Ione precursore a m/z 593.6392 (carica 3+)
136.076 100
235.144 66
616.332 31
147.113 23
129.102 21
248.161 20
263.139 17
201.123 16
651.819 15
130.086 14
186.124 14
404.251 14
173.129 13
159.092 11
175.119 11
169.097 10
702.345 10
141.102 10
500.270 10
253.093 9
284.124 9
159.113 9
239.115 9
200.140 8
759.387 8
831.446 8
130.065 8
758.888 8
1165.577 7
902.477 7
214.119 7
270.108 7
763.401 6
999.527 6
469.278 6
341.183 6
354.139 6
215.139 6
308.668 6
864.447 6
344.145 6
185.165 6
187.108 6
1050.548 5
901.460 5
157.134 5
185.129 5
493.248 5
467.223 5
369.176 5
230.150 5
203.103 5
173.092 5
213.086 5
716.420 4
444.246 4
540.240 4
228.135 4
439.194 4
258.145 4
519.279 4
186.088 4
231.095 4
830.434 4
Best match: YVITHDK(+58.01)TFPDGVTK - moderate
Neutral mass: 1777.896 Da
Interpreted peaks:
129.102  y1-H2O
130.086  y1-NH3
136.076  imm Y
147.113  y1
173.129  int(VT-CO)
201.123  int(VT)
213.086  int(PD)
215.139  int(IT)
230.150  y2-H2O
235.144  a2
239.115  int(TH)
248.161  y2
253.093  int(HD)
258.145  int(GVT)
263.139  b2
270.108  int(PDG)
308.668  y6++
354.139  int(THD)
369.176  int(PDGV)
404.251  y4
439.194  int(HDK(+58.01))
467.223  int(ITHD)
519.279  y5
540.240  int(THDK(+58.01))
616.332  y6
651.819  y11++
702.345  y12++
758.888  y13++
759.387  y13++ isotope
763.401  y7
864.447  y8
1050.548  y9
1165.577  y10

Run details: Organisms in this study: Caenorhabditis elegans and Homo sapiens. enzyme=trypsin. Fragment spectra were generated by HCD and measured on Q Exactive HF.